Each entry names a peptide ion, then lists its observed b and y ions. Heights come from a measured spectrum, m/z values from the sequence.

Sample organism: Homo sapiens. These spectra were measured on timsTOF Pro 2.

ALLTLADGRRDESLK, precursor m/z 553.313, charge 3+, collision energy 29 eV
[399.260, 1838] = b4
[456.269, 964] = b9^2
[476.271, 1323] = y4
[480.765, 1749] = y8^2
[538.278, 1637] = y9^2
[573.797, 2578] = y10^2
[591.298, 1233] = y5
[630.339, 2422] = y11^2
[680.863, 8228] = y12^2
[737.405, 10000] = y13^2
[793.947, 1166] = y14^2
[903.501, 247] = y7
[1075.549, 224] = y9
[1146.586, 1054] = y10

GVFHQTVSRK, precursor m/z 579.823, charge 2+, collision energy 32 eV
[303.214, 2856] = y2
[390.246, 4551] = y3
[441.224, 3281] = b4
[489.314, 635] = y4
[569.283, 1270] = b5
[590.362, 4973] = y5
[670.331, 582] = b6
[718.421, 10000] = y6
[769.399, 2698] = b7
[855.480, 3862] = y7
[856.431, 1852] = b8
[1002.548, 635] = y8
[1012.532, 2117] = b9

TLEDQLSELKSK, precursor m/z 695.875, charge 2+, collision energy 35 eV
[475.324, 7720] = y4
[587.267, 6846] = b5
[604.366, 3804] = y5
[691.398, 4456] = y6
[700.351, 8262] = b6
[804.483, 2717] = y7
[916.426, 10000] = b8
[932.541, 1305] = y8
[1047.568, 2283] = y9
[1176.611, 1305] = y10

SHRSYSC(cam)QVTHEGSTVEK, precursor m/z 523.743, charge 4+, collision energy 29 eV
[225.098, 1011] = b2
[276.155, 1697] = y2
[316.151, 2888] = b5^2
[359.667, 2202] = b6^2
[375.224, 1986] = y3
[381.199, 3574] = b3
[439.682, 2166] = b7^2
[443.717, 4766] = y8^2
[468.231, 2058] = b4
[476.271, 2202] = y4
[494.241, 3718] = y9^2
[503.712, 3213] = b8^2
[543.775, 1263] = y10^2
[553.246, 3899] = b9^2
[563.304, 1335] = y5
[603.770, 2130] = b10^2
[607.804, 2925] = y11^2
[620.325, 2418] = y6
[631.295, 3538] = b5
[672.299, 2021] = b11^2
[687.820, 7222] = y12^2
[718.327, 4983] = b6
[731.336, 2961] = y13^2
[736.820, 2311] = b12^2
[749.368, 2852] = y7
[765.331, 3899] = b13^2
[808.847, 5234] = b14^2
[859.371, 10000] = b15^2
[878.357, 1335] = b7
[886.427, 4187] = y8
[908.905, 469] = b16^2
[987.474, 1588] = y9
[1006.416, 2383] = b8
[1086.543, 2021] = y10
[1105.484, 2383] = b9
[1206.532, 1588] = b10
[1214.601, 1913] = y11

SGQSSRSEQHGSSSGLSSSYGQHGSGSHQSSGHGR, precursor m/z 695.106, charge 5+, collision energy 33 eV
[513.253, 4119] = y5
[542.742, 2942] = b10^2
[571.253, 6470] = b11^2
[577.258, 9116] = y12^2
[600.285, 5737] = y6
[701.801, 5664] = b14^2
[728.343, 4927] = y7
[730.311, 10000] = b15^2
[738.328, 6763] = y15^2
[819.359, 3235] = b8
[865.402, 4043] = y8
[947.418, 2942] = b9
[1027.444, 4485] = b21^2
[1078.976, 3604] = y22^2
[1091.473, 4707] = b22^2
[1122.492, 662] = y23^2

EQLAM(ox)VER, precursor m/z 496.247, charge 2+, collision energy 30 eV
[258.108, 1196] = b2
[304.162, 1360] = y2
[371.193, 852] = b3
[403.230, 2257] = y3
[550.265, 2974] = y4
[621.302, 10000] = y5
[734.387, 4170] = y6
[862.445, 1016] = y7

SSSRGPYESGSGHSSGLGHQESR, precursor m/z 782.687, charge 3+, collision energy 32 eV
[262.151, 7031] = y2
[529.255, 5713] = y10^2
[645.279, 7471] = b13^2
[688.795, 10000] = b14^2
[713.333, 3955] = y6
[817.364, 6924] = b17^2
[883.438, 6152] = y8
[914.404, 6484] = b19^2
[1042.954, 5933] = b21^2
[1057.502, 2307] = y10
[1152.492, 4834] = b12
[1395.636, 3296] = y14